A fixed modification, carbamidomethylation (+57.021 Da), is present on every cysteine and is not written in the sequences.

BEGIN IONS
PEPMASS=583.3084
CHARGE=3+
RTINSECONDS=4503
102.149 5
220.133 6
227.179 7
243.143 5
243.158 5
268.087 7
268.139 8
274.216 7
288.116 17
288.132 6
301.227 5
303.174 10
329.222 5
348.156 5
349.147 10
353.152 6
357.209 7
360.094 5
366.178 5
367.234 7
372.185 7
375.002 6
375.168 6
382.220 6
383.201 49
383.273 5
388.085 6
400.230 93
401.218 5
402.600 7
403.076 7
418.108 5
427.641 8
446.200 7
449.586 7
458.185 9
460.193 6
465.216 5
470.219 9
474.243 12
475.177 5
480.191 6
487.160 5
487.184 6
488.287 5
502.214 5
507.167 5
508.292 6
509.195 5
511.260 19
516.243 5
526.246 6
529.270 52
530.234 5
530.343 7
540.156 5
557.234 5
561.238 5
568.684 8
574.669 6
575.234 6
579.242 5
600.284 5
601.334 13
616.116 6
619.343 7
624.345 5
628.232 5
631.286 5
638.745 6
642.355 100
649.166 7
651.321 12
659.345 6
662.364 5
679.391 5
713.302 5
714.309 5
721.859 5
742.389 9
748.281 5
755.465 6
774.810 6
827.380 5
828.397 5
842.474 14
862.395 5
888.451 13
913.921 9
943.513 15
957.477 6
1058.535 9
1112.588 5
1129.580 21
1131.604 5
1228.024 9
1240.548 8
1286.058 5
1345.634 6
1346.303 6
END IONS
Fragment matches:
303.174  y2 +QR
400.230  y3 +P
529.270  y4 +E
642.355  y5 +L
842.474  y7 +SL
943.513  y8 +T
1058.535  y9 +D
1129.580  y10 +A
227.179  b2 +LL
619.343  b6
382.220  y3-H2O
383.201  y3-NH3
511.260  y4-H2O
624.345  y5-H2O
601.334  b6-H2O
888.451  b9-H2O
288.116  TAD internal
Call: LLSGFTADTSLLEPQR (0.99)
Modifications: none
Formula: C77H126N20O26
Mass error: -6.8 ppm
Share of listed intensity explained: 47%
Bonds covered: 9 of 15
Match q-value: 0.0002
Measured neutral mass: 1746.903 Da

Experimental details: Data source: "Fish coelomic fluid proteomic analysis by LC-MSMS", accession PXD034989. Proteolysis was carried out with trypsin. Mass spectrometer used: timsTOF Pro.